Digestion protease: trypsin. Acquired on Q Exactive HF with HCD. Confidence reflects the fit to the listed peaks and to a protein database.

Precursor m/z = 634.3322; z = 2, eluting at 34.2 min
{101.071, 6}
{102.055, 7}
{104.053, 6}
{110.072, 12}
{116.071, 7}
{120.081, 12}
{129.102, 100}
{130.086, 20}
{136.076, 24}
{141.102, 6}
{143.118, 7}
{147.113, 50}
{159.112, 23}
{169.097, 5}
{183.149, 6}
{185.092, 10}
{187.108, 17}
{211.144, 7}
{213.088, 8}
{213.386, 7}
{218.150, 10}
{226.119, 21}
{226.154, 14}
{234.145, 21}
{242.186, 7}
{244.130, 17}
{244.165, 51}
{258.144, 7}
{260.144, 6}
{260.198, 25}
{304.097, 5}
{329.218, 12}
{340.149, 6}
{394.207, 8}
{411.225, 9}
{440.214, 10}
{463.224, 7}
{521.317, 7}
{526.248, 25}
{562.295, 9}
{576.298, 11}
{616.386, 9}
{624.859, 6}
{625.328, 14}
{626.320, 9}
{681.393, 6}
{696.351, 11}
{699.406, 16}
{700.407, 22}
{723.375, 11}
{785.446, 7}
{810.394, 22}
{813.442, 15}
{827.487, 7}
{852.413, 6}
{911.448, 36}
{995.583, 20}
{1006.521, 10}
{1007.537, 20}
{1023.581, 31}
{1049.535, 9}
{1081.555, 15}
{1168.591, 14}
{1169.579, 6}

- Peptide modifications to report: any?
  No, nothing to report.

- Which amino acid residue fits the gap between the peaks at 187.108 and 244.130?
  The observed gap, 57.022, agrees with the residue mass of glycine (G), 57.021.

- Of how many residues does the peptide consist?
  It contains 12 residues.

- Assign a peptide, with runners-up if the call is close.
  VSGLTNAVYESK (99%)

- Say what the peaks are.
  102.055 [immonium E], 129.102 [y1-H2O], 130.086 [y1-NH3], 136.076 [immonium Y], 147.113 [y1], 159.112 [a2], 169.097 [b2-H2O], 187.108 [b2], 226.119 [b3-H2O], 234.145 [y2], 244.130 [b3], 258.144 [SGL internal], 526.248 [y4], 625.328 [y5], 626.320 [b7-NH3], 696.351 [y6], 810.394 [y7], 911.448 [y8], 1006.521 [y9-H2O], 1081.555 [y10], 1168.591 [y11]

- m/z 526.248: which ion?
  The identity of the m/z 526.248 peak is y4: the last 4 residues (YESK), charge 1+.

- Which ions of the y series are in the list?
  y1, y2, y4, y5, y6, y7, y8, y10 and y11.